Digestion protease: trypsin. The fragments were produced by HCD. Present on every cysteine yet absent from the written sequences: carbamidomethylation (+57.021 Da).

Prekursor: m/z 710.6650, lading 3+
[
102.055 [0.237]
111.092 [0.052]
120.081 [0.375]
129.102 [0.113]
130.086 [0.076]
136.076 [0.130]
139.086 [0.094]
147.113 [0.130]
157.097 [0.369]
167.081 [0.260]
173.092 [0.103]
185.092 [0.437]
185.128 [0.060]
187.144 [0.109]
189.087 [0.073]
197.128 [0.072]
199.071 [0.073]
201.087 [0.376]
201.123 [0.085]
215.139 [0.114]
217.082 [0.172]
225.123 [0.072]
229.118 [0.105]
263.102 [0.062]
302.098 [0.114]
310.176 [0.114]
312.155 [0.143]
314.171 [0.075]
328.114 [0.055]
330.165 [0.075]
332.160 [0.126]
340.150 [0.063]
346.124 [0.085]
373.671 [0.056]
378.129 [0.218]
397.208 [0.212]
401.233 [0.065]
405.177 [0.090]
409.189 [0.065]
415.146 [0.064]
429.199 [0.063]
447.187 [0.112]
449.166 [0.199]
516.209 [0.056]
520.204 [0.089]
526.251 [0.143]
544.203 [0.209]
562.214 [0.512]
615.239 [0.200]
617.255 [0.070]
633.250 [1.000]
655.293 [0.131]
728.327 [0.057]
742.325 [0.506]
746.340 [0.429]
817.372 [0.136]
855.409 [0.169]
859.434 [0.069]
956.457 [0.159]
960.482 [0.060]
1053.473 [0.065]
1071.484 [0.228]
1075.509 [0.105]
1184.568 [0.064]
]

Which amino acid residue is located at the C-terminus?
Lysine, written K.

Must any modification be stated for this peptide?
Yes, list acetylation on the N-terminus.

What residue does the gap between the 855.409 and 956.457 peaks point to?
The residue mass of threonine (T) is 101.048, which matches the gap of 101.048.

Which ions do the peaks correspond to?
Imm-E 102.06, Imm-F 120.08, y1-H2O 129.10, y1-NH3 130.09, Imm-Y 136.08, y1 147.11, a2 157.10, b2-H2O 167.08, AE-CO internal 173.09, b2 185.09, AI internal 185.13, TL-CO internal 187.14, DT-CO internal 189.09, TL-H2O internal 197.13, DT-H2O internal 199.07, AE internal 201.09, LS internal 201.12, TL internal 215.14, DT internal 217.08, LD internal 229.12, FD internal 263.10, DDA internal 302.10, y2 310.18, LDT-H2O internal 312.16, IAE internal 314.17, SEE-H2O internal 328.11, LDT internal 330.17, b3 332.16, SEE internal 346.12, FDD internal 378.13, y3 397.21, AELD internal 429.20, b4 447.19, AFDD internal 449.17, y4 526.25, b5-H2O 544.20, b5 562.21, b6-H2O 615.24, b6 633.25, y5 655.29, b7-H2O 728.33, y6 742.33, b7 746.34, b8 817.37, y7 855.41, y8 956.46, y9-H2O 1053.47, y9 1071.48, y10 1184.57

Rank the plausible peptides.
- (+42.01)-AAFDDAIAELDTLSEESYK (99%)

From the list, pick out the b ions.
b2, b3, b4, b5, b6, b7 and b8.

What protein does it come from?
14-3-3 protein epsilon (YWHAE, P62258), residues 197 to 215.